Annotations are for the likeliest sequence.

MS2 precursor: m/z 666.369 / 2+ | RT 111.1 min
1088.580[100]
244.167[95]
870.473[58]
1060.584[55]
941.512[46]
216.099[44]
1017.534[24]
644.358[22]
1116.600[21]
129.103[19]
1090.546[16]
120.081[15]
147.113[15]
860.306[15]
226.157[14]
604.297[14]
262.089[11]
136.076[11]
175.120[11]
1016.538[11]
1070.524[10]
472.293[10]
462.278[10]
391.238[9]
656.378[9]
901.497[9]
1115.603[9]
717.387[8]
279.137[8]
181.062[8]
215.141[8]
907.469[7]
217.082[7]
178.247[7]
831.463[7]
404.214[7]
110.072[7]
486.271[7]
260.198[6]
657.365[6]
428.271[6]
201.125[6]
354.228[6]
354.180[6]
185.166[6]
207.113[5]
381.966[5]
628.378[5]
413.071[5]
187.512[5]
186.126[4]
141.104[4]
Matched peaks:
mz,ion
120.081,Imm-F
129.103,y1-H2O
147.113,y1
226.157,y2-H2O
244.167,y2
391.238,y3
462.278,y4
486.271,b4
628.378,a6
656.378,b6
657.365,precursor-H2O++
870.473,b8
941.512,b9
1060.584,a10
1088.580,b10
Ranked matches:
- SRLEGLVDAFPK (very strong, 99%)
PTMs: none; Chemical formula: C60H98N16O18; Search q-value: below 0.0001; From protein: Probable coatomer subunit delta (copd-1, Q09236); Protein's organism: Caenorhabditis elegans; Observed mass: 1330.723 Da; Order not fixed by the main ion series: S1-E4, G5-L6, V7-D8

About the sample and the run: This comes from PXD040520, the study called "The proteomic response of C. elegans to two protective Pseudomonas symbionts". Material from Caenorhabditis elegans was analysed. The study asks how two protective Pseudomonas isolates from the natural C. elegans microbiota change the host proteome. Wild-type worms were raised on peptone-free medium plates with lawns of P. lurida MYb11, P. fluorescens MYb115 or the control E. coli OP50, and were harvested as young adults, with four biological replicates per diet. For digestion, trypsin was used. Precursors were fragmented using HCD; instrument: Orbitrap Fusion Lumos.